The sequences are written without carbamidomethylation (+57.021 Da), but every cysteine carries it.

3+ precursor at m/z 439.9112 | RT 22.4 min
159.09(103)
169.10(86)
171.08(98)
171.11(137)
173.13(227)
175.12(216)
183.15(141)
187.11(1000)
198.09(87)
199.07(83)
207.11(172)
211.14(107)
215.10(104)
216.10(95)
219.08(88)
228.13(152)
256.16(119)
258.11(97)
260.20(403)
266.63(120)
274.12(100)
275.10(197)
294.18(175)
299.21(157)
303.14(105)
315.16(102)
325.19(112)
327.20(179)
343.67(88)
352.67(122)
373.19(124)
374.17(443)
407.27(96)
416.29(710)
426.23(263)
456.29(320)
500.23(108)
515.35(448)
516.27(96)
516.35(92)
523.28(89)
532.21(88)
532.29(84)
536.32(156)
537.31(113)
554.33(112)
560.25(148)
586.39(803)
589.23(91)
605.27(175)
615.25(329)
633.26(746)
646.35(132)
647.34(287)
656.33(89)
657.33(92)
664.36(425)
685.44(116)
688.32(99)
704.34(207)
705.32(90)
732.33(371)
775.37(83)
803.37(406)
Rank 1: DMRQ(deam)TVAVGVIK
Reliability: 0.95
Modified residues: deamidation on Q4; Molecular formula: C56H100N16O18S; Monoisotopic mass: 1316.7122 Da; Precursor error: -0.3 ppm; Explained intensity: 41%; Bond coverage: 6 of 11; Residues the ladder does not order: D1-Q4, G9-V10, I11-K12
Peak annotations:
- 219.08: a2
- 228.13: internal AVG
- 256.16: internal VGV
- 260.20: y2
- 327.20: internal VAVG
- 416.29: y4
- 515.35: y5
- 532.21: b4
- 586.39: y6
- 605.27: a5
- 615.25: b5-H2O
- 633.26: b5
- 704.34: a6
- 732.33: b6
- 775.37: a7
- 803.37: b7

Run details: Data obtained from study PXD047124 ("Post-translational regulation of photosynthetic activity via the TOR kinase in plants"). organism=Nicotiana benthamiana. Sample conditions: material: leaf; treatment: vehicle (DMSO). For digestion, trypsin was used. Setup: Q Exactive, HCD.